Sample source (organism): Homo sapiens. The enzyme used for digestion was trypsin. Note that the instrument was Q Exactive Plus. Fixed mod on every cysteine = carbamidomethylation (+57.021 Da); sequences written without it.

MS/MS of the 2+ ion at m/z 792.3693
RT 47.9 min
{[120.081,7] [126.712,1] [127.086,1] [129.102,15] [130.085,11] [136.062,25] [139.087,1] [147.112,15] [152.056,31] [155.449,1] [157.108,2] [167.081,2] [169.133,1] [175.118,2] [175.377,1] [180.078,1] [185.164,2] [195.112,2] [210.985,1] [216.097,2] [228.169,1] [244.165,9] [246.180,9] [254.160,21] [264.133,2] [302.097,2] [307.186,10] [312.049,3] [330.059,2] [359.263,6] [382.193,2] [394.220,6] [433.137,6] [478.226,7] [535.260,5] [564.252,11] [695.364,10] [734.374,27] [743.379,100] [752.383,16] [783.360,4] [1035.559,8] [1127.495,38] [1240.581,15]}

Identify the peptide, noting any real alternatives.
RPAS[+79.9663]MAVMEGDLVK [99%]

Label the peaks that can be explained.
129.102 y1-H2O
130.085 y1-NH3
147.112 y1
228.169 y2-H2O
246.180 y2
254.160 b2
302.097 internal EGD
307.186 b3-H2O
359.263 y3
394.220 b4-H3PO4
433.137 internal MEGD
478.226 b9-H3PO4(2+)
564.252 b11-H3PO4(2+)
695.364 b7-H3PO4
743.379 precursor-H3PO4(2+)
783.360 precursor-H2O(2+)
1127.495 b11-H3PO4
1240.581 b12-H3PO4

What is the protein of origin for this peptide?
Rho GTPase-activating protein 17 (ARHGAP17, Q68EM7), residues 481 to 494.

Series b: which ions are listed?
b2.

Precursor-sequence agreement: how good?
A theoretical m/z of 792.3697 puts the error at -0.5 ppm.

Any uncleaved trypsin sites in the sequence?
Zero missed sites.